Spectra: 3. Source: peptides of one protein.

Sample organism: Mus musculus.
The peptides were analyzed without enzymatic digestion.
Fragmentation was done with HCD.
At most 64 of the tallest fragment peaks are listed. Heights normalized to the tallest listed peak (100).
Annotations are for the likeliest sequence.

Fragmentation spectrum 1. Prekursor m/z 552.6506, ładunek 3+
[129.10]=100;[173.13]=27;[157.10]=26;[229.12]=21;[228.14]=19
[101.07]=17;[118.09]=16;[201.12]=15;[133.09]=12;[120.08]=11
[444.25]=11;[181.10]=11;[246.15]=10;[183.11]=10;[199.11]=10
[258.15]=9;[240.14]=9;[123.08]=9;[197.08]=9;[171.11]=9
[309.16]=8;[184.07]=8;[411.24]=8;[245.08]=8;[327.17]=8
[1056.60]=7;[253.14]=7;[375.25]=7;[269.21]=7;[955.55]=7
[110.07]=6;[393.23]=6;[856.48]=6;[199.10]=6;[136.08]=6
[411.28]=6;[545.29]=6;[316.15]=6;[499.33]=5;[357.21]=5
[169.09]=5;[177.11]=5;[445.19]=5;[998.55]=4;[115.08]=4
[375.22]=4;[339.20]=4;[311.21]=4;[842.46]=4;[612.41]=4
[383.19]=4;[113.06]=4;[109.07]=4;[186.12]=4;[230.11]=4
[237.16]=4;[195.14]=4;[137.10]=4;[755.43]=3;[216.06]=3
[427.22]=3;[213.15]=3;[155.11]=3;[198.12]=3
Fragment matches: {"imm. Q": 101.07, "y(1)": 118.09, "a(2)": 129.10, "b(2)": 157.10, "y(2)-H2O": 228.14, "y(2)-NH3": 229.12, "b(3)-H2O": 240.14, "y(2)": 246.15, "b(3)": 258.15, "int PTQ-H2O": 309.16, "int TVD": 316.15, "int PTQ": 327.17, "b(4)-H2O": 339.20, "y(4)-NH3": 427.22, "y(4)": 444.25, "int TVDE": 445.19, "y(5)": 545.29, "b(10)": 998.55}
Best match: GVTVDELGKVLTPTQV, near certain, 99%

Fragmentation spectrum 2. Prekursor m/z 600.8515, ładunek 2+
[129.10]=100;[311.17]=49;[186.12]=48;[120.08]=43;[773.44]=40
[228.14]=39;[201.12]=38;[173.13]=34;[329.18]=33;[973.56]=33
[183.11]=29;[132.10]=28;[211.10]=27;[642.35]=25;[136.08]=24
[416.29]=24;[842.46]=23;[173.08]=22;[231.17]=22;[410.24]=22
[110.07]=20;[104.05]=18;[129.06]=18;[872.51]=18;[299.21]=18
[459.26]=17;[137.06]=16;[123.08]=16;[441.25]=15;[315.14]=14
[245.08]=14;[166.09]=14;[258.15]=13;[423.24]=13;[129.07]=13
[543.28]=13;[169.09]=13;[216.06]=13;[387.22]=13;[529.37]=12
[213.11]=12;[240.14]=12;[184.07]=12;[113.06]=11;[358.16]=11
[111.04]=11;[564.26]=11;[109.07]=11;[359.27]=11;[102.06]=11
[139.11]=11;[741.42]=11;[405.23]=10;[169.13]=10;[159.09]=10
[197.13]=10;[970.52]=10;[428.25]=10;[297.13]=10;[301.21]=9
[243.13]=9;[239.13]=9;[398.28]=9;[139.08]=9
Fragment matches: {"imm. E": 102.06, "b(2)": 129.07, "y(1)": 132.10, "b(3)": 228.14, "y(2)": 231.17, "int GVT-H2O": 240.14, "int GVT": 258.15, "int LGK": 299.21, "b(4)-H2O": 311.17, "b(4)": 329.18, "int DEL": 358.16, "y(3)": 359.27, "y(4)-H2O": 398.28, "b(5)-H2O": 410.24, "y(4)": 416.29, "b(5)": 428.25, "y(5)": 529.37, "b(6)": 543.28, "y(7)": 773.44, "y(8)": 872.51, "b(10)": 970.52, "y(9)": 973.56}
Best match: AGVTVDELGKVL, near certain, 99%

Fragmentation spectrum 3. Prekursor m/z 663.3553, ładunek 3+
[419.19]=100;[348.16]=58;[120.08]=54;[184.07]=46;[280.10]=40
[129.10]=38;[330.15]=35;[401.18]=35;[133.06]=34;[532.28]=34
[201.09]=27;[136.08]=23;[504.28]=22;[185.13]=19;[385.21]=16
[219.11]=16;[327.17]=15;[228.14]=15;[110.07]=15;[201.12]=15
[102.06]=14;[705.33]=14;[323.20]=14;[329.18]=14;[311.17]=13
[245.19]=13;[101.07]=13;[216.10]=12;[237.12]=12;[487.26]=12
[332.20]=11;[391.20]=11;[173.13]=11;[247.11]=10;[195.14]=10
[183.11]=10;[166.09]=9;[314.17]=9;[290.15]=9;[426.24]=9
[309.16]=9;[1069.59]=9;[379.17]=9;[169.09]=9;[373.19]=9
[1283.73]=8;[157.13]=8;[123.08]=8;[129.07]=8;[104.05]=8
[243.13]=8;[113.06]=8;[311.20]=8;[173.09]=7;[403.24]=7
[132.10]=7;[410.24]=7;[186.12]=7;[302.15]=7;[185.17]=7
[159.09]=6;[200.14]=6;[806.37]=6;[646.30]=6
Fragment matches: {"a(2)": 101.07, "imm. E": 102.06, "imm. M": 104.05, "b(2)": 129.07, "y(1)": 133.06, "a(3)": 200.14, "y(2)-CH4SO": 216.10, "b(3)": 228.14, "y(2)": 280.10, "b(4)-H2O": 311.17, "b(4)": 329.18, "y(3)": 379.17, "b(5)-H2O": 410.24, "y(6)": 705.33, "y(7)": 806.37, "b(11)": 1069.59, "b(13)": 1283.73}
Best match: AGVTVDELGKVLTPTQVM[+15.9949]N, near certain, 99%

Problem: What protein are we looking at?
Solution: Phosphatidylethanolamine-binding protein 1 (Pebp1, P70296).

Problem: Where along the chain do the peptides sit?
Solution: AGVTVDELGKVL (30-41), AGVTVDELGKVLTPTQVMN (30-48), GVTVDELGKVLTPTQV (31-46).

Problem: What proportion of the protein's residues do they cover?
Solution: 10%, that is 19 of 187 residues.